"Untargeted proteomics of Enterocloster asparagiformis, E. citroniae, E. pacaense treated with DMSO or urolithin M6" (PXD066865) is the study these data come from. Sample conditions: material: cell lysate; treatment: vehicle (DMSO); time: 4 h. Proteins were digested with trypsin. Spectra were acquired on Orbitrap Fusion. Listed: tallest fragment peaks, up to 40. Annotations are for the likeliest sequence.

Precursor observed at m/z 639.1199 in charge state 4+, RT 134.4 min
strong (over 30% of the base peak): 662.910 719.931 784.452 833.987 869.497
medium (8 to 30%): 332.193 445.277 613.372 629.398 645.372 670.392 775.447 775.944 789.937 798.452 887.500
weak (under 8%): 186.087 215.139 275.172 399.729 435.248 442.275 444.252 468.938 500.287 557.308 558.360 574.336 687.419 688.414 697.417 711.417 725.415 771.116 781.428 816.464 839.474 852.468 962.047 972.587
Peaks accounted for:
y3 +GAK 275.172
y4 +G 332.193
y5 +L 445.277
y6 +I 558.360
y7 +A 629.398
y10 +PFV 972.587
y13²⁺ +PVR 662.910
y13³⁺ 442.275
y14²⁺ +N 719.931
y15²⁺ +E 784.452
y16²⁺ +V 833.987
y17²⁺ +A 869.497
y19²⁺ +GQ 962.047
y22³⁺ +KFL 771.116
b7 816.464
b8 +A 887.500
b8²⁺ 444.252
y14-NH3²⁺ 711.417
y15-H2O²⁺ 775.447
y15-NH3²⁺ 775.944
b4-H2O 500.287
b5-H2O 613.372
b6-H2O 670.392
b7-H2O 798.452
b7-H2O²⁺ 399.729
b8-H2O²⁺ 435.248
a2 215.139
int. GQ 186.087
Candidate peptides:
#1 EIKFLGQAVENPVRPFVAILGGAK | 99%
Modified residues: none
Theoretical neutral mass: 2552.4479 Da
Precursor mass error: +1.0 ppm
Share of listed intensity explained: 86%
Bond coverage: 13 of 23
Precursor neutral mass: 2552.450 Da